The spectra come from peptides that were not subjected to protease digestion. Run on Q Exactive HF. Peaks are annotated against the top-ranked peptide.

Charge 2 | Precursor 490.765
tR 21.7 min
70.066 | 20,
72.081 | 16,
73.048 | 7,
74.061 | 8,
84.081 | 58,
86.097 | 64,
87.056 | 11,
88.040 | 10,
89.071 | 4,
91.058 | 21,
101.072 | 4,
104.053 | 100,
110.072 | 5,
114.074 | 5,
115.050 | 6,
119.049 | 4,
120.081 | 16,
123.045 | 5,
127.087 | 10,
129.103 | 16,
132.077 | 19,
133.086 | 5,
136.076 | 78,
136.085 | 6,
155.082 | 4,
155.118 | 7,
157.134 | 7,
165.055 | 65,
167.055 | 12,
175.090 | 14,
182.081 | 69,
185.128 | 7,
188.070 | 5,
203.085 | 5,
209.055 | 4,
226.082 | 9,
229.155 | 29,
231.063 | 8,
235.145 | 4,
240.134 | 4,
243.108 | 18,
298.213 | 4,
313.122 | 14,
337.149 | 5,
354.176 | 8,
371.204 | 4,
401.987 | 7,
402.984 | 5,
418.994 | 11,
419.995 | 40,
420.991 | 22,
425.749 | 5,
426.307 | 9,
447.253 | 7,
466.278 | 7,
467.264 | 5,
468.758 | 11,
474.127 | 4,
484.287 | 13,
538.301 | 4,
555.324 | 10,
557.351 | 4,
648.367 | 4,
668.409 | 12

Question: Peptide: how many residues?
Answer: It has 8 residues.

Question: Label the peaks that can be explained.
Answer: 182.081 -> y1 +Y, 313.122 -> y2 +M, 243.108 -> b2 +NQ, 371.204 -> b3 +K, 484.287 -> b4 +L, 668.409 -> b6 +IA, 226.082 -> b2-NH3, 354.176 -> b3-NH3, 466.278 -> b4-H2O, 467.264 -> b4-NH3, 87.056 -> a1, 157.134 -> int IA-CO, 175.090 -> int AM-CO, 185.128 -> int IA, 203.085 -> int AM, 298.213 -> int LIA, 426.307 -> int KLIA, 84.081 -> K-NH3 immonium, 86.097 -> L/I immonium, 101.072 -> Q immonium, 104.053 -> M immonium, 136.076 -> Y immonium

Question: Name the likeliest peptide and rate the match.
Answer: NQKLIAMY
Estimated confidence: 0.98

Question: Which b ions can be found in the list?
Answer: b2, b3, b4 and b6.

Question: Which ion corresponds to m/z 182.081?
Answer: For m/z 182.081, the assignment is y1: the last residue (Y), charge 1+.